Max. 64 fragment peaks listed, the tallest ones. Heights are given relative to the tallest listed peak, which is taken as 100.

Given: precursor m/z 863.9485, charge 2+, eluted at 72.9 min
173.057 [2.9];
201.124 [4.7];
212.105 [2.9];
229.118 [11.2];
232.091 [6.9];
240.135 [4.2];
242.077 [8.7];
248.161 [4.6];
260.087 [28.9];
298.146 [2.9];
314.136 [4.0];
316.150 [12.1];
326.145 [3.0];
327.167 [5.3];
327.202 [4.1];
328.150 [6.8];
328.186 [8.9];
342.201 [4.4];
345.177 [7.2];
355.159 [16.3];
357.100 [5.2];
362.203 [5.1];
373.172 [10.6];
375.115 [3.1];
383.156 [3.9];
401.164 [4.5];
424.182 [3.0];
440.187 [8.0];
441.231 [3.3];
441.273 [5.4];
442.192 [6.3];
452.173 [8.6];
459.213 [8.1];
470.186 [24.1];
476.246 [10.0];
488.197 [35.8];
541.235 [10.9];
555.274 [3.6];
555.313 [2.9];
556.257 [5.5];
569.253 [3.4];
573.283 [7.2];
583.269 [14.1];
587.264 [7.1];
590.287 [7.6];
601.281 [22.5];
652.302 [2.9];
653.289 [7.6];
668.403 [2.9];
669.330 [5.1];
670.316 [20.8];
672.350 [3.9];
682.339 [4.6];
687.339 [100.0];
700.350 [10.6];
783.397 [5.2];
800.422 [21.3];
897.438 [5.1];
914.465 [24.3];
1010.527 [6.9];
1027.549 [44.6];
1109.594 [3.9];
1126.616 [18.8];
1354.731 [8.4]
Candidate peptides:
- DGSIDLVINLPNNNTK [very high]
Formula: C73H123N21O27; Calculated monoisotopic mass: 1725.8897 Da; Cleavages seen: 13 of 15; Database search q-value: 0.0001; Protein: Carbamoyl-phosphate synthase [ammonia], mitochondrial (Cps1, P07756); Residues: 1429-1444; Protein's organism: Rattus norvegicus; Neutral mass: 1725.882 Da
Fragment matches:
- y6, 687.34
- y9, 1027.55
- b5, 488.20
- b3, 260.09
- y8, 914.47
- b5-H2O, 470.19
- b6, 601.28
- y7, 800.42
- y6-NH3, 670.32
- y10, 1126.62
- b4-H2O, 355.16
- b6-H2O, 583.27
- internal-SID, 316.15
- internal-ID, 229.12
- internal-PNNNT, 541.24
- b4, 373.17
- b7, 700.35
- y4, 476.25
- internal-DLV, 328.19
- b3-H2O, 242.08
- y12, 1354.73
- y4-NH3, 459.21
- internal-PNNN, 440.19
- y5, 590.29
- y3-NH3, 345.18
- a6, 573.28
- a3, 232.09
- y9-NH3, 1010.53
- y7-NH3, 783.40
- y8-NH3, 897.44
- y3, 362.20
- y6-H2O, 669.33
- internal-SI, 201.12
- b7-H2O, 682.34
- y2, 248.16
- internal-IDL, 342.20
- internal-VIN, 327.20
- y10-NH3, 1109.59
- a7, 672.35
- internal-PNN, 326.15
- b2, 173.06

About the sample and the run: The sample comes from Rattus norvegicus. Experimental condition: strain: Sprague-Dawley; material: liver tissue. The sample was digested using trypsin. Mass spectrometer used: impact II.